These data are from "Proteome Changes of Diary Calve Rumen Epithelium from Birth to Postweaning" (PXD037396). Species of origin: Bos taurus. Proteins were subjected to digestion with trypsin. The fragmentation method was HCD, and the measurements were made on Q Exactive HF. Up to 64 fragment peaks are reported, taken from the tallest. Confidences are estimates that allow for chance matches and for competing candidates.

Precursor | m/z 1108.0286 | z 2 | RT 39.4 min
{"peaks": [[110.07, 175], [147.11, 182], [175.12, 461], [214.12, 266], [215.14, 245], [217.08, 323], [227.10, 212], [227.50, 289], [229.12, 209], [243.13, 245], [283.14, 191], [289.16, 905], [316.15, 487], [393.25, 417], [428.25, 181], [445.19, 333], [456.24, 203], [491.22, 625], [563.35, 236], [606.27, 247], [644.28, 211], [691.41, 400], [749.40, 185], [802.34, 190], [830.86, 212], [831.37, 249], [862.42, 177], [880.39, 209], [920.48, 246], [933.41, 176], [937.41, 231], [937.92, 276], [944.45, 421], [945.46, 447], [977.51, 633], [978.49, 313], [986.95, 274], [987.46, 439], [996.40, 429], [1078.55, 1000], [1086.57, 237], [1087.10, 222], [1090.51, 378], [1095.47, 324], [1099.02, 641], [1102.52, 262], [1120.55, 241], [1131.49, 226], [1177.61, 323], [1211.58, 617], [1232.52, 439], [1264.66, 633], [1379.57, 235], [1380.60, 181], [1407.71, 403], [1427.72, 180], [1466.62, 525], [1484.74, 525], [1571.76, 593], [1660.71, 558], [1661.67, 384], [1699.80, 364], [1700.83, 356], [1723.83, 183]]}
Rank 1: TDVEAGASGYSVTGGGDQGIFVK
Conf.: 99%
Modifications: none
Chemical formula: C95H147N25O36
Precursor mass error: -0.6 ppm
Bond coverage: 16 of 22
Source protein: AHNAK nucleoprotein 2 (AHNAK2, A0A3Q1MK97)
Protein's organism: Bos taurus
Measured neutral mass: 2214.043 Da
Order not fixed by the main ion series: T1-D2, G6-A7, G15-D17, G19-I20, F21-V22
Fragment ions: y1 147.11; b2 217.08; b3 316.15; y3 393.25; b4 445.19; y5 563.35; b7 644.28; y6 691.41; y9 920.48; b10-H2O 933.41; y10 977.51; y11 1078.55; precursor-H2O²⁺ 1099.02; y12 1177.61; y13 1264.66; y14 1427.72; y15 1484.74; y16 1571.76; y18 1699.80
Further peaks fit a co-eluting peptide: EIVNVGHSFHVNFEDSDNR [z=2] - y1 175.12; b2 243.13; y2 289.16; b4 456.24; y4 491.22; b7 749.40; y8 996.40; y9 1095.47; b10 1120.55; y10 1232.52; y12 1466.62; y14 1660.71